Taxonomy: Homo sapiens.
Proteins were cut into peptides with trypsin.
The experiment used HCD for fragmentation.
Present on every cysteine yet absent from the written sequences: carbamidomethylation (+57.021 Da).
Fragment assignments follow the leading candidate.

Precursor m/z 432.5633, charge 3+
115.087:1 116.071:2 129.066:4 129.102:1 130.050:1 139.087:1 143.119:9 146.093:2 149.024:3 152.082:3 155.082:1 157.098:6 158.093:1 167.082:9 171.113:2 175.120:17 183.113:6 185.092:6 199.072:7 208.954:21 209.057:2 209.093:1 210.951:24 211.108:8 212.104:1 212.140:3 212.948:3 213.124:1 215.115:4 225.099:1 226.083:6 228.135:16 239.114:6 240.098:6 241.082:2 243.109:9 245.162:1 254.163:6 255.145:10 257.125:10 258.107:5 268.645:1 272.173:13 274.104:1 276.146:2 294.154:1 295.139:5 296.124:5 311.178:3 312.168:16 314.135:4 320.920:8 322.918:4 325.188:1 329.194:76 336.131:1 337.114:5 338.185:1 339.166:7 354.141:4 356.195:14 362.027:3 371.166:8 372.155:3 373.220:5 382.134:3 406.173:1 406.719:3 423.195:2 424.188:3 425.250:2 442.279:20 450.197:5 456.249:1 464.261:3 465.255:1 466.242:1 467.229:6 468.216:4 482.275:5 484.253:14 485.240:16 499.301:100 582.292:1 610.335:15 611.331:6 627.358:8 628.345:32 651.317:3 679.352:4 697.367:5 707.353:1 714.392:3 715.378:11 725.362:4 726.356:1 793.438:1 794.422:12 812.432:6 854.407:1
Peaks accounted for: 175.120: y1, 272.173: y2, 329.194: y3, 442.279: y4, 499.301: y5, 628.345: y6, 715.378: y7, 812.432: y8, 406.719: y8++, 228.135: b2, 356.195: b3, 484.253: b4, 854.407: b8, 158.093: y1-NH3, 254.163: y2-H2O, 255.145: y2-NH3, 312.168: y3-NH3, 425.250: y4-NH3, 482.275: y5-NH3, 697.367: y7-H2O, 794.422: y8-H2O, 211.108: b2-NH3, 338.185: b3-H2O, 339.166: b3-NH3, 466.242: b4-H2O, 467.229: b4-NH3, 651.317: b6-NH3, 143.119: internal GL-CO, 155.082: internal GP, 157.098: internal PS-CO, 167.082: internal PS-H2O, 171.113: internal GL, 185.092: internal PS, 215.115: internal NQ-CO, 243.109: internal NQ, 257.125: internal QQ, 274.104: internal SQ[+0.9840]G, 296.124: internal PSQ[+0.9840]-H2O, 314.135: internal PSQ[+0.9840], 325.188: internal GLGP, 371.166: internal NQQ
Leading candidate: LNQQPSQ[+0.9840]GLGPR
Chance of being right: 98%
Alternatives: none
Formula: C54H90N18O19; Monoisotopic mass: 1294.6630 Da; Bonds covered: 10 of 11; Protein match: Guanine nucleotide-binding protein-like 1 (GNL1, P36915); Measured neutral mass: 1294.668 Da; Stretches of unproven order: L1-N2